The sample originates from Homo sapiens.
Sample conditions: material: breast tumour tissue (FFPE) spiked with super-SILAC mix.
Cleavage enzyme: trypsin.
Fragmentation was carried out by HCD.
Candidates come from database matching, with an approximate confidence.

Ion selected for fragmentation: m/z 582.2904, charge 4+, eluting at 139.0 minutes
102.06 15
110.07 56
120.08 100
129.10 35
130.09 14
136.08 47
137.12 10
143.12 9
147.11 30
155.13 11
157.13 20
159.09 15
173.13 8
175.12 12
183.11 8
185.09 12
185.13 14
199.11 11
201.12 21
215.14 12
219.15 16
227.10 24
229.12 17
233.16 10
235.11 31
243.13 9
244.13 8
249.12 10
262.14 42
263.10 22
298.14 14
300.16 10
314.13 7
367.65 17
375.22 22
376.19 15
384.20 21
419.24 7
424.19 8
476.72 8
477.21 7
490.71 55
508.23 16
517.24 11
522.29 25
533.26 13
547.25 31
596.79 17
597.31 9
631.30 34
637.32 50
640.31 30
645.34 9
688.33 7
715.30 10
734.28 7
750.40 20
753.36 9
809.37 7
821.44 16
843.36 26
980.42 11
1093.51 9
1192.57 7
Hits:
#1 FVHSEN[+0.9840]QHLVSPEALDFLDK (90%)
#2 FVHSENQ[+0.9840]HLVSPEALDFLDK (5%)
Too few site-determining ions to place the modification firmly.
PTMs: deamidation on N6; Formula: C105H156N26O34; Mass error: +2.0 ppm; Share of listed intensity explained: 76%; Bond coverage: 14 of 19
Ion assignments for the first candidate: 147.11 [y1]; 262.14 [y2]; 375.22 [y3]; 522.29 [y4]; 637.32 [y5]; 750.40 [y6]; 821.44 [y7]; 384.20 [b3]; 715.30 [b6]; 843.36 [b7]; 980.42 [b8]; 490.71 [b8^2]; 1093.51 [b9]; 547.25 [b9^2]; 1192.57 [b10]; 596.79 [b10^2]; 640.31 [b11^2]; 753.36 [b13^2]; 129.10 [y1-H2O]; 130.09 [y1-NH3]; 244.13 [y2-H2O]; 631.30 [b11-H2O^2]; 219.15 [a2]; 157.13 [internal-AL-CO]; 185.09 [internal-SP]; 185.13 [internal-AL]; 199.11 [internal-PE-CO]; 201.12 [internal-LD-CO]; 227.10 [internal-PE]; 229.12 [internal-LD]; 235.11 [internal-DF-CO]; 263.10 [internal-DF]; 298.14 [internal-PEA]; 300.16 [internal-ALD]; 314.13 [internal-SPE]; 376.19 [internal-LDF]; 102.06 [imm E]; 110.07 [imm H]; 120.08 [imm F]